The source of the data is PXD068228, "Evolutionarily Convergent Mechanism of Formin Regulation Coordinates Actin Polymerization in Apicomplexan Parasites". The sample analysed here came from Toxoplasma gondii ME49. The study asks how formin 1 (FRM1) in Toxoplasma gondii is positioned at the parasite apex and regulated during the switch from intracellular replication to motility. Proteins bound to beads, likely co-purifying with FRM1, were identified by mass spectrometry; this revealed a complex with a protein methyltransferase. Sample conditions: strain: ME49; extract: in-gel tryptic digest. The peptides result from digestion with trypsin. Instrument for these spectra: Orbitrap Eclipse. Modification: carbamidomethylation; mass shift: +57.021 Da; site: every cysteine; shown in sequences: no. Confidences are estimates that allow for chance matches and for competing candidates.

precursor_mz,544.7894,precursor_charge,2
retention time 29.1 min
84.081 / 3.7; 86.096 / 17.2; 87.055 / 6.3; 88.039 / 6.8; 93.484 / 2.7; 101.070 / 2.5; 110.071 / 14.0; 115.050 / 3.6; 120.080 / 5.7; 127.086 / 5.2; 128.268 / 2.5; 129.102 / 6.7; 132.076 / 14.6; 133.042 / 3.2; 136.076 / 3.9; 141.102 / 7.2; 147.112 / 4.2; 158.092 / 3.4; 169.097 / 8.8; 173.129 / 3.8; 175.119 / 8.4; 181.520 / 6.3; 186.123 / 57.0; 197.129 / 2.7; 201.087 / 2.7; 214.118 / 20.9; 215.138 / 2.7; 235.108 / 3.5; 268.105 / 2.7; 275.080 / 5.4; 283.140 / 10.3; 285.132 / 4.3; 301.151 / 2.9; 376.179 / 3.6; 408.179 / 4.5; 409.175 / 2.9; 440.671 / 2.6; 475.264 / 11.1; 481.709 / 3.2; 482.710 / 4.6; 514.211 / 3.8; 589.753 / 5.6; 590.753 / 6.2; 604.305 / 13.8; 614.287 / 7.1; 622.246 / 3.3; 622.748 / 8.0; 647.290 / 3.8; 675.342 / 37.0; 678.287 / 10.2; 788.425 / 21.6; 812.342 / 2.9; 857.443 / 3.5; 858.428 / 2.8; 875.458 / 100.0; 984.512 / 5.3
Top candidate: NVSLAESVNR (confidence 0.99)
Error: +1.9 ppm
Bonds covered: 6 of 9
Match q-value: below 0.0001
Protein match: Nucleoporin autopeptidase (TGME49_259640, A0A125YI50)
Protein's organism: Toxoplasma gondii
Assigned peaks: 86.096 immonium L/I, 87.055 a1, 158.092 y1-NH3, 175.119 y1, 186.123 a2, 201.087 AE internal, 214.118 b2, 283.140 b3-H2O, 301.151 b3, 475.264 y4, 604.305 y5, 675.342 y6, 788.425 y7, 857.443 y8-H2O, 858.428 y8-NH3, 875.458 y8